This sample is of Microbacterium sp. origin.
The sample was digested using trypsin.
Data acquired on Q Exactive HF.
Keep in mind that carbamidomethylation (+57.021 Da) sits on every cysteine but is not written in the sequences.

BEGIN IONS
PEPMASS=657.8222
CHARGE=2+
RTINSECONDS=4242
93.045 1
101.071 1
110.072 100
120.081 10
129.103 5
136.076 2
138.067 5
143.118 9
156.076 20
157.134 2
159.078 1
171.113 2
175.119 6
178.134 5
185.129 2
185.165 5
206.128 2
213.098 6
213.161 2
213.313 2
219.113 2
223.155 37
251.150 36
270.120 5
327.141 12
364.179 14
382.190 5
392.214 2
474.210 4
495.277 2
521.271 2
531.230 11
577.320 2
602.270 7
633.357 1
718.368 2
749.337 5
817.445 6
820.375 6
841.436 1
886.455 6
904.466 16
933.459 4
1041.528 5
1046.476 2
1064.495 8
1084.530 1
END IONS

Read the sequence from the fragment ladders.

Precursor neutral mass is 1313.630 Da (m/z 657.8222, charge state 2+).

Reading the y ions from the C-terminus, with water plus a proton (19.018) as the start:
y1 156.076: +137.058 = H
y2 213.098: +57.022 = G
y3 270.120: +57.022 = G
y4 327.141: +57.021 = G
y5 474.210: +147.069 = F
y6 531.230: +57.020 = G
y7 602.270: +71.040 = A
y8 749.337: +147.067 = F
y9 820.375: +71.038 = A
y10 933.459: +113.084 = L/I
y11 1064.495: +131.036 = M
Beyond the last y ion, up to the whole peptide (MH+): 250.14 = a gap that fits H + L/I (order open)

b ladder (N-terminus first), start = proton (1.007):
b2 251.150: +250.143 = a gap that fits H + L/I (order open)
b3 382.190: +131.040 = M
b4 495.277: +113.087 = L/I
b 841.436: +346.159 = a gap, left open

Result: [250.143 Da]MLAFAGFGGGH, incomplete where a mass is shown. Any L could be I.

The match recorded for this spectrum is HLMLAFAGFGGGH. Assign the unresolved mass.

HL weighs 250.143, for the gap of 250.143.
Whole peptide: calculated 1313.634 Da, measured 1313.630.

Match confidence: 99%
Marked peaks: 110.07 (immonium H); 120.08 (immonium F); 138.07 (y1-H2O); 156.08 (y1); 157.13 (internal LA-CO); 185.13 (internal LA); 213.10 (y2); 219.11 (internal AF); 223.16 (a2); 251.15 (b2); 270.12 (y3); 327.14 (y4); 364.18 (b3-H2O); 382.19 (b3); 474.21 (y5); 495.28 (b4); 531.23 (y6); 602.27 (y7); 749.34 (y8); 820.38 (y9); 841.44 (b8); 933.46 (y10); 1064.50 (y11); 1084.53 (b11-H2O)